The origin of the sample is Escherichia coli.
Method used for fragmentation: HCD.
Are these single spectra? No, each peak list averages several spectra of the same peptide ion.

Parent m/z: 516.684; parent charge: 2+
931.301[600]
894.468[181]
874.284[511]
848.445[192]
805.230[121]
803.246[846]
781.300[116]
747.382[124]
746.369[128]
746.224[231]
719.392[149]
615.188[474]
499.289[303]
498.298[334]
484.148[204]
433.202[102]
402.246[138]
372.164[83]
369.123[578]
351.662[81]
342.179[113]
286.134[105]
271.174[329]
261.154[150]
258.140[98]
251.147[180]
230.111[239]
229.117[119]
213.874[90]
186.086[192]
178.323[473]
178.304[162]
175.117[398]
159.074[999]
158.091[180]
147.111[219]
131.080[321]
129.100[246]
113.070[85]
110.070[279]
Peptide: TGAGMMDC[Cysteinyl]K (secure)
Calculated monoisotopic mass: 1031.3544 Da | Share of listed intensity explained: 54% | Bonds covered: 8 of 8 | Protein's organism: Escherichia coli | Residues the ladder does not order: none
Assignments:
m/z 129.100: y1-H2O
m/z 131.080: a2
m/z 147.111: y1
m/z 159.074: b2
m/z 186.086: internal GAG
m/z 230.111: b3
m/z 369.123: y2
m/z 484.148: y3
m/z 615.188: y4
m/z 746.224: y5
m/z 803.246: y6
m/z 874.284: y7
m/z 931.301: y8